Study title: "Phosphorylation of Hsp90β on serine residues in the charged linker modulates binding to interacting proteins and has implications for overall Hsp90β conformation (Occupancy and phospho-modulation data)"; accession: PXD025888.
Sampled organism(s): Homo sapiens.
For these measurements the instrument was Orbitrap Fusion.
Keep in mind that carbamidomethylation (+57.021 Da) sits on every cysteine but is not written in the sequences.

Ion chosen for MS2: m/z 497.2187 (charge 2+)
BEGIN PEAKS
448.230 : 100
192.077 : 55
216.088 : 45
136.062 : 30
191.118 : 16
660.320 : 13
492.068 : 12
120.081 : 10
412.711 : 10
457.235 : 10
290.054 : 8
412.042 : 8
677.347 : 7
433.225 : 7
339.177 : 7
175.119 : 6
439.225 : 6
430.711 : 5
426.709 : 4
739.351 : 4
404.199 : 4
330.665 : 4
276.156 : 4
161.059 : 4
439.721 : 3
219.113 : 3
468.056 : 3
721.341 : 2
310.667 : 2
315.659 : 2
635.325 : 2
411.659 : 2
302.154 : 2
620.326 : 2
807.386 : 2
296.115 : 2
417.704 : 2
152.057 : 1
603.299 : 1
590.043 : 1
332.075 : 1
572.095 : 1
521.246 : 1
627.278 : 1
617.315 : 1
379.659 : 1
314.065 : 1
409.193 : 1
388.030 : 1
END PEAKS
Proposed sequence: AFGS[+79.9663]GYRR
Confidence: 0.99
Modifications: phosphorylation on S4 | Chemical formula: C40H61N14O14P | Mass error: -0.1 ppm | Explained intensity: 41% | Organism: Homo sapiens
Marked peaks: 120.081 immonium F, 175.119 y1, 191.118 a2, 219.113 b2, 276.156 y4(2+), 310.667 y5-H3PO4(2+), 339.177 y6-H3PO4(2+), 379.659 y6-NH3(2+), 412.711 y7-H3PO4(2+), 448.230 parent-H3PO4(2+), 620.326 y5-H3PO4, 677.347 y6-H3PO4, 721.341 b7-H3PO4